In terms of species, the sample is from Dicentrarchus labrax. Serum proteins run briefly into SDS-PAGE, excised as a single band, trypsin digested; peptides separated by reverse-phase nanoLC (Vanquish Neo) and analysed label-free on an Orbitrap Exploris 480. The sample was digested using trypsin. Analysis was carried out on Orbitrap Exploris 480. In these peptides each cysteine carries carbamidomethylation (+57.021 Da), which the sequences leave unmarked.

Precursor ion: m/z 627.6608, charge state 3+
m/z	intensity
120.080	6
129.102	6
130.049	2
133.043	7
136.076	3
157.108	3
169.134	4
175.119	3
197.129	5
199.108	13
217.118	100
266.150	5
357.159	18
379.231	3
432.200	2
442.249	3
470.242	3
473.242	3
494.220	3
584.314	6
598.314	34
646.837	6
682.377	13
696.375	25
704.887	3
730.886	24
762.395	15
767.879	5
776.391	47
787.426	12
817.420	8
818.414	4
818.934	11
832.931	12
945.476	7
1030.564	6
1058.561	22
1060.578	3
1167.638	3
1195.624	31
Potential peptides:
  RPVTFTDQIHPVCLPT (prob. 0.99)
Monoisotopic mass: 1879.9615 Da
Mass error: -0.5 ppm
Bond coverage: 8 of 15
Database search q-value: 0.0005
From protein: Prothrombin (f2, A0A8C4GZK5)
Location: 464-479
Organism: Dicentrarchus labrax
Peptide ends: one end was not made by the enzyme
Order not shown by the fragments: R1-D7, P15-T16
Explained peaks:
120.080	6	F immonium
129.102	6	n/a
130.049	2	n/a
133.043	7	C(cam) immonium
136.076	3	n/a
157.108	3	n/a
169.134	4	internal-PV-CO
175.119	3	n/a
197.129	5	internal-PV
199.108	13	y2-H2O
217.118	100	y2
266.150	5	n/a
357.159	18	internal-PVC
379.231	3	n/a
432.200	2	n/a
442.249	3	n/a
470.242	3	internal-PVCL
473.242	3	b8++
494.220	3	internal-HPVC
584.314	6	b5-NH3
598.314	34	b10++
646.837	6	b11++
682.377	13	n/a
696.375	25	b12++
704.887	3	n/a
730.886	24	n/a
762.395	15	n/a
767.879	5	b13-NH3++
776.391	47	b13++
787.426	12	n/a
817.420	8	b7
818.414	4	n/a
818.934	11	n/a
832.931	12	b14++
945.476	7	b8
1030.564	6	a9
1058.561	22	b9
1060.578	3	n/a
1167.638	3	n/a
1195.624	31	b10